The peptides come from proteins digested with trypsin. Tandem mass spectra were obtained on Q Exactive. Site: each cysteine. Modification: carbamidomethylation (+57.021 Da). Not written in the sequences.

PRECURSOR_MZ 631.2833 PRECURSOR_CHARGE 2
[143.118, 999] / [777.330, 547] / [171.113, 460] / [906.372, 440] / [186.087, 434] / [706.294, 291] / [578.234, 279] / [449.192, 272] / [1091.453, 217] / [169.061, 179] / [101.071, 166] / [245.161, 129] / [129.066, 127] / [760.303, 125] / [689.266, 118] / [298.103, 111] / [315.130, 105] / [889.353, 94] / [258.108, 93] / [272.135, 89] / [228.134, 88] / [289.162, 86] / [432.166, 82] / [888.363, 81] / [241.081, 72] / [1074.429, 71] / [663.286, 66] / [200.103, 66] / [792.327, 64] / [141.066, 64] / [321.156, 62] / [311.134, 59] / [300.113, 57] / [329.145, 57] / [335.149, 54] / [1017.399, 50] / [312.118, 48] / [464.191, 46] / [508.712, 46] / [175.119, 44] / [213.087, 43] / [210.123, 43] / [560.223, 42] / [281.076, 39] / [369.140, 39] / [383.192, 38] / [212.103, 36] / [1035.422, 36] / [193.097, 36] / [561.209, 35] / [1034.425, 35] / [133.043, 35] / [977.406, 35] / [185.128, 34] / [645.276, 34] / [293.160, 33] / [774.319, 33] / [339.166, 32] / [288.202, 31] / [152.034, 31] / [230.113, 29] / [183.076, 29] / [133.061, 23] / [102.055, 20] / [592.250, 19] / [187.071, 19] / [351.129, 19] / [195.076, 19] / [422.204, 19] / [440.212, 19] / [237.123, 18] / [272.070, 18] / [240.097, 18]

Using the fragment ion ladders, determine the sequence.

In neutral form, the 2+ precursor at m/z 631.2833 has a mass of 1260.552 Da.

y ladder from the C-terminus, baseline water + proton = 19.018:
y1 133.061: +114.043 = N
y2 289.162: +156.101 = R
y3 449.192: +160.030 = C(+57.02)
y4 578.234: +129.042 = E
y5 706.294: +128.060 = Q
y6 777.330: +71.036 = A
y7 906.372: +129.042 = E
y8 1034.425: +128.053 = Q
y9 1091.453: +57.028 = G
From the final y ion to the full peptide (MH+): 170.11 = a gap that may be A + V, or G + L/I (this step gives no order)

b fragments, read from the N-terminus, starting with one proton (1.007):
b2 171.113: +170.106 = a gap that may be A + V, or G + L/I (this step gives no order)
b3 228.134: +57.021 = G

What the steps support is (170.106 Da)GQEAQECRN; they leave the rest open.

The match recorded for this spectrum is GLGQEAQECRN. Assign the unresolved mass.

Gap 170.106 -> GL (170.106)
Its calculated mass is 1260.552 Da, and the precursor gives 1260.552.

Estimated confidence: 0.99
Matched peaks: immonium Q 101.07, immonium E 102.06, immonium C(cam) 133.04, y1 133.06, a2 143.12, b2 171.11, internal-GQ 186.09, internal-AQ 200.10, b3-H2O 210.12, b3 228.13, internal-QE-CO 230.11, internal-QE-H2O 240.10, internal-QE 258.11, y2-NH3 272.14, y2 289.16, internal-QEA-H2O 311.13, internal-GQE 315.13, internal-QEA 329.15, b4-NH3 339.17, y3-NH3 432.17, y3 449.19, y8-H2O++ 508.71, y4-H2O 560.22, y4-NH3 561.21, y4 578.23, y5-NH3 689.27, y5 706.29, y6-NH3 760.30, y6 777.33, y7-H2O 888.36, y7-NH3 889.35, y7 906.37, y8-NH3 1017.40, y8 1034.43, y8 isotope 1035.42, y9-NH3 1074.43, y9 1091.45